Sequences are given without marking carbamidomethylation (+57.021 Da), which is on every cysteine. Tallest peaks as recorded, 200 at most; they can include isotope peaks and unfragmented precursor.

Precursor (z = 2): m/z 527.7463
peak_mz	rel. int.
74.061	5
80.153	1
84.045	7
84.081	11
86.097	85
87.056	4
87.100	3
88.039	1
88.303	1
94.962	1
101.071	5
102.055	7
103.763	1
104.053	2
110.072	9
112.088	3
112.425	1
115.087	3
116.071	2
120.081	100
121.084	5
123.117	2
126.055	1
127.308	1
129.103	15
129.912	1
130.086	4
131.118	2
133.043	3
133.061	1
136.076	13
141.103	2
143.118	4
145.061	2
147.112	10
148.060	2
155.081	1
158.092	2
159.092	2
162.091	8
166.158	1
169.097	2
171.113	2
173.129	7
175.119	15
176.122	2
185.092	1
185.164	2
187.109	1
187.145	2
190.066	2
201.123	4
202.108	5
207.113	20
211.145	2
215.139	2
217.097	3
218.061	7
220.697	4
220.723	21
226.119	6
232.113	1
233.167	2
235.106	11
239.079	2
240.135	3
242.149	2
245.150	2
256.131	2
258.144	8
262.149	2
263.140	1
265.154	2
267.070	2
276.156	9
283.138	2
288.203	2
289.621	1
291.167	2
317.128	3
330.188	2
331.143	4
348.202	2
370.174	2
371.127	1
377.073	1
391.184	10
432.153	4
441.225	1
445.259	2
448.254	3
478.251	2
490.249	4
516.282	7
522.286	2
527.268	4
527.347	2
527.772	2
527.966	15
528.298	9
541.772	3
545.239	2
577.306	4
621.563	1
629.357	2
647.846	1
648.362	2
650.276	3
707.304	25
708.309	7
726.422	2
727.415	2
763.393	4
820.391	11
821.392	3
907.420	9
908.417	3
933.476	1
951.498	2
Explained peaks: imm. E-H2O at 84.045; imm. K-NH3 at 84.081; imm. L/I at 86.097; imm. L/I iso1 at 87.100; imm. D at 88.039; imm. E at 102.055; imm. F at 120.081; imm. F iso1 at 121.084; y1-H2O at 129.103; y1-NH3 at 130.086; imm. C(cam) at 133.043; IG-CO internal at 143.118; y1 at 147.112; IG internal at 171.113; SI-CO internal at 173.129; GC-CO internal at 190.066; SI internal at 201.123; a2 at 207.113; b2-H2O at 217.097; GC internal at 218.061; b2 at 235.106; y2-H2O at 258.144; y2 at 276.156; y5-NH3^2 at 317.128; IGC internal at 331.143; y3 at 391.184; GCVD internal at 432.153; y4 at 490.249; y5 at 650.276; y6 at 707.304; y6 iso1 at 708.309; y7 at 820.391; y7 iso1 at 821.392; y8 at 907.420; y8 iso1 at 908.417
Top hit: FSIGCVDEK
Match confidence: confident
Alternative assignments: n/a
Elemental formula: C45H71N11O16S | Calculated mass: 1053.4801 Da | Error: -1.9 ppm | Share of listed intensity explained: 62% | Backbone bonds with an ion: 8 of 8 | Protein match: SAG-related sequence SRS67 (BN1205_067870, B9Q846) | Residues: 137-145

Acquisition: Organism of origin: Toxoplasma gondii RH. The sample: strain: RH TIR1; material: tachyzoites grown in human foreskin fibroblasts; genotype: VMP1 auxin-inducible degron, HA-tagged; treatment: no auxin (IAA); time: 48 h post-infection; extract: anti-HA immunoprecipitate. The digestion used trypsin. Run on Q Exactive HF, fragmented with HCD.